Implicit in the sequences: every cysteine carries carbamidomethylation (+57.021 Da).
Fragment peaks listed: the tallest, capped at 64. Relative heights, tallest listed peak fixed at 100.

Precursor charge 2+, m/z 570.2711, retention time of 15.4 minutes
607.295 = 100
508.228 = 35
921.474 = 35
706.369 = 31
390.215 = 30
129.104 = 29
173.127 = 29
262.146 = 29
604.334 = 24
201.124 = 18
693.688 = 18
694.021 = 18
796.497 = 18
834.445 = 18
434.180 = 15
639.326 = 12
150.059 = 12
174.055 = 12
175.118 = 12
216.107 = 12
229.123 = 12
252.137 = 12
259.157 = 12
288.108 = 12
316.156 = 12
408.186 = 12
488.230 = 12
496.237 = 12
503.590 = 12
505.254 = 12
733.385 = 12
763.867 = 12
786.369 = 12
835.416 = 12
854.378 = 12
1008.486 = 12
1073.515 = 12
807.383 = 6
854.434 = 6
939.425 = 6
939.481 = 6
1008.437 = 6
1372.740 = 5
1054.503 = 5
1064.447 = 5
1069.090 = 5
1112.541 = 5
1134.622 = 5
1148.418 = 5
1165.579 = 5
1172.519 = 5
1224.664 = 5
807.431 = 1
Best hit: MSSQVVWM[Oxidation]R (confidence 98%)
Modified residues: oxidation on M8
Chemical formula: C48H78N14O14S2
Theoretical neutral mass: 1138.5263 Da
Precursor mass error: +1.1 ppm
Explained intensity: 32%
Cleavages seen: 7 of 8
Neutral mass: 1138.528 Da
Annotated peaks: 175.12 [y1], 496.24 [y8-NH3++], 508.23 [y3], 607.30 [y4], 706.37 [y5], 834.45 [y6], 921.47 [y7], 1008.49 [y8]

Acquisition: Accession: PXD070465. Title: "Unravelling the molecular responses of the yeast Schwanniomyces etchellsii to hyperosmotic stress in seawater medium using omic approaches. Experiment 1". Sample details: organism: Schwanniomyces etchellsii; strain: CECT 11406; material: yeast cells. For digestion, trypsin was used. Instrument: TripleTOF 6600+.